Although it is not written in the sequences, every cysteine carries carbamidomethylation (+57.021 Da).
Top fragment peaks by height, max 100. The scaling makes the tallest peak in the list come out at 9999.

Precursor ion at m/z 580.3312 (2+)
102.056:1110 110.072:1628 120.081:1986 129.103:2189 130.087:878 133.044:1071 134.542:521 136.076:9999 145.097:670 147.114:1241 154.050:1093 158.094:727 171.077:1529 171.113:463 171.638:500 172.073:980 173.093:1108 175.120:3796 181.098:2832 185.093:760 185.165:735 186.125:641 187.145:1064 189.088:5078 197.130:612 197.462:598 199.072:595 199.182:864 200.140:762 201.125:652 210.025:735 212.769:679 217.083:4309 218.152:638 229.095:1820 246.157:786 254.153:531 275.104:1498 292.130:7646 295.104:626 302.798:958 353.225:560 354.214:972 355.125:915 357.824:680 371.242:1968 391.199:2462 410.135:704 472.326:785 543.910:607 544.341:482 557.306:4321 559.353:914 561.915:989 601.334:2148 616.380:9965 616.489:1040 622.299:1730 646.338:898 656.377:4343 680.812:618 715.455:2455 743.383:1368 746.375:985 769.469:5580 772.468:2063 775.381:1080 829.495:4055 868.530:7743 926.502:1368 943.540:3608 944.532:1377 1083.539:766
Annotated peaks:
| m/z | ion |
|---|---|
| 102.056 | immonium E |
| 136.076 | immonium Y |
| 158.094 | y1-NH3 |
| 175.120 | y1 |
| 275.104 | b2-NH3 |
| 292.130 | b2 |
| 354.214 | y3-NH3 |
| 371.242 | y3 |
| 391.199 | b3 |
| 557.306 | y5 |
| 656.377 | y6 |
| 868.530 | y8 |
Best match: YQVLVGEPVR
Chance of being right: 0.99
Formula: C53H86N14O15
Calculated monoisotopic mass: 1158.6397 Da
Precursor error: +7.0 ppm
Backbone bonds with an ion: 6 of 9
Measured neutral mass: 1158.648 Da
Stretches of unproven order: Y1-Q2, G6-E7, P8-V9
Likely co-fragmented peptide: SENGGVGSLLAR (2+, m/z 580.31): b2 217.083, y2 246.157, y4 472.326, y6 616.380, y8 772.468, y9 829.495, y10 943.540

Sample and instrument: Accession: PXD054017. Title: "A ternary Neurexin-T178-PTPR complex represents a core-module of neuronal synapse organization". Organisms in this study: Mus musculus and Rattus norvegicus. Enzyme used for proteolysis: trypsin. The experiment used HCD for fragmentation.